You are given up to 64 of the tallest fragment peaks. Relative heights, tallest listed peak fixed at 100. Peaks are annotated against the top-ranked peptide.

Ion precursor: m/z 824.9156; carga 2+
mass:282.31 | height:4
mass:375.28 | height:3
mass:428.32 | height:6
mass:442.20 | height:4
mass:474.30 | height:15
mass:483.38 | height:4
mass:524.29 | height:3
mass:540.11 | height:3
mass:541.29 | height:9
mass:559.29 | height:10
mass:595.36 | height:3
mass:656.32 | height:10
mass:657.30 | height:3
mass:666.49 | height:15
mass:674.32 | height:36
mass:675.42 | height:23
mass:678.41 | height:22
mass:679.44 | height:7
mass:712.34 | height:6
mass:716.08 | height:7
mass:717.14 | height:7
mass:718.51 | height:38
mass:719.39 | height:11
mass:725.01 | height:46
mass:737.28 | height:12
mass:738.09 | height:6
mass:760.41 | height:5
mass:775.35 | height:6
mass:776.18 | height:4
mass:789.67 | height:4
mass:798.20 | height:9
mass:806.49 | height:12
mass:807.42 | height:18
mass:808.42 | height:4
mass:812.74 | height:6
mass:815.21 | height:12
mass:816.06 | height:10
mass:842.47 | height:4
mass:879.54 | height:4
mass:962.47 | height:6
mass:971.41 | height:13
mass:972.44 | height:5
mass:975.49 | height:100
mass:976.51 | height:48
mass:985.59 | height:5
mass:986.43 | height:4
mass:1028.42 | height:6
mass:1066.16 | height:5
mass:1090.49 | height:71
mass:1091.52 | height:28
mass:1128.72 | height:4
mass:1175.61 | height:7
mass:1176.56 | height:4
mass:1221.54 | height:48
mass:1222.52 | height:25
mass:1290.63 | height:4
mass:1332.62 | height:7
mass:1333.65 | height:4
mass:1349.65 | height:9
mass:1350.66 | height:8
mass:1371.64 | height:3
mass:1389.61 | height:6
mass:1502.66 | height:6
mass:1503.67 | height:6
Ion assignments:
mz,ion
474.30,y4
678.41,y6 +GF
807.42,y7 +E
975.49,y9 +PA
1090.49,y10 +D
1221.54,y11 +M
1349.65,y12 +Q
725.01,y13++ +V
775.35,y14++ +T
428.32,b4
559.29,b5 +M
674.32,b6 +D
842.47,b8 +PA
971.41,b9 +E
1028.42,b10 +G
1175.61,b11 +F
1290.63,b12 +D
1389.61,b13 +V
1502.66,b14 +L
1332.62,y12-NH3
666.49,y12-H2O++
282.31,b3-H2O
541.29,b5-H2O
656.32,b6-H2O
1371.64,b13-H2O
679.44,y6 isotope
808.42,y7 isotope
972.44,b9 isotope
976.51,y9 isotope
1091.52,y10 isotope
1176.56,b11 isotope
1222.52,y11 isotope
1333.65,y12-NH3 isotope
1350.66,y12 isotope
1503.67,b14 isotope
Proposed sequence: VTVQMDPAEGFDVLK
Probability: 0.99
Lower-ranked matches: n/a
PTMs: none
Formula: C73H117N17O24S
Share of listed intensity explained: 73%
Observed mass: 1647.817 Da
Residues the ladder does not order: P7-A8

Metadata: Sample source (organism): Magallana gigas. Experimental condition: material: gill mitochondria; extract: phosphoprotein-enriched mitochondrial proteins. The proteins were cleaved with trypsin. Fragment masses are of low resolution, good to about 0.5 m/z.